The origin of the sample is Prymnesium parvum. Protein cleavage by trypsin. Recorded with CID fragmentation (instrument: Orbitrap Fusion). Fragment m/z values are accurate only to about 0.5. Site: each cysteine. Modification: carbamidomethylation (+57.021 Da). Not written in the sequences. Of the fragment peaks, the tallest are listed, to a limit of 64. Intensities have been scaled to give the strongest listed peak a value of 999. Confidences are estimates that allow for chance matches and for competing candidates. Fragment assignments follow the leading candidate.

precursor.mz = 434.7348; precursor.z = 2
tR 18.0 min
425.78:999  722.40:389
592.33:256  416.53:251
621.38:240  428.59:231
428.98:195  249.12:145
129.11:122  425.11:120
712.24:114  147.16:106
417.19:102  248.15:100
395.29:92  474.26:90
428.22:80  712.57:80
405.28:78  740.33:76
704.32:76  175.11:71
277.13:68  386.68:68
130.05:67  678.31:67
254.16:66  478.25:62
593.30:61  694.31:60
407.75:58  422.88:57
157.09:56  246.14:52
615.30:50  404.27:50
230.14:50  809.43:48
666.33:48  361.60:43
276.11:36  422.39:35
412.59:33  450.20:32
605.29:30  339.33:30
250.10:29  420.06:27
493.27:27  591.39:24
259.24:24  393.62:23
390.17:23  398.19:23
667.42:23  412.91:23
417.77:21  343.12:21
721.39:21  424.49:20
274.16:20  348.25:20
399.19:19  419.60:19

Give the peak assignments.
ion	m/z
y1	147.16
y2	248.15
y3	395.29
y5	615.30
y6	712.57
b2	254.16
b4	474.26
b5	621.38
b6	722.40
y2-H2O	230.14
b6-H2O	704.32
a1 or y1-H2O	129.11
precursor-H2O++	425.78

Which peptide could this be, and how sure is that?
RPGYFTK
Assignment confidence: secure, 99%

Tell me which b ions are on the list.
b2, b4, b5 and b6.

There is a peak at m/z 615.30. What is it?
m/z 615.30: y5, the last 5 residues (GYFTK), charge 1+.

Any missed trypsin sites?
No.

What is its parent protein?
K Homology domain-containing protein (AB1Y20_008701, A0AB34IT52), residues 363 to 369.